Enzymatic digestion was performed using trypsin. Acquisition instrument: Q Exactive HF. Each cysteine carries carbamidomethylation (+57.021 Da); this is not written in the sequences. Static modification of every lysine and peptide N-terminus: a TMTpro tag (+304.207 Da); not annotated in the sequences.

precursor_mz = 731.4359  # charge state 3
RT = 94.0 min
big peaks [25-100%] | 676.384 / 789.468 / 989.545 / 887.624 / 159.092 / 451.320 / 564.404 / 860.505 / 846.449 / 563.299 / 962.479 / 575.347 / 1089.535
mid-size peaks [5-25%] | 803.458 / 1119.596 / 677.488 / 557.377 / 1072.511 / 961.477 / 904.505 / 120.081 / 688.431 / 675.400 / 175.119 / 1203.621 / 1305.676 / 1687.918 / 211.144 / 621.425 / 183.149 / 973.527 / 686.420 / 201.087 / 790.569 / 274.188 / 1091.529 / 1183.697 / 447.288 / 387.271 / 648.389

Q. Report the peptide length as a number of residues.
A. Peptide length = 14 residues.

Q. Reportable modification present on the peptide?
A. No, none.

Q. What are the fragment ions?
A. 451.320 (y1) | 564.404 (y2) | 677.488 (y3) | 790.569 (y4) | 887.624 (y5) | 447.288 (b2) | 575.347 (b3) | 688.431 (b4) | 803.458 (b5) | 904.505 (b6) | 1119.596 (b8) | 1305.676 (b9) | 686.420 (y9-18^2+) | 973.527 (b7-18) | 159.092 (W immonium)

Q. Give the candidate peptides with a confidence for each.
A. AAQLDTSQWPLLLK, 0.99
Apparently also in the isolation window: EELIAELQDCEGLIVR [z=3] - 175.119 (y1) | 274.188 (y2) | 387.271 (y3) | 557.377 (y5) | 563.299 (b2) | 676.384 (b3) | 789.468 (b4) | 846.449 (y7) | 860.505 (b5) | 961.477 (y8) | 989.545 (b6) | 1089.535 (y9)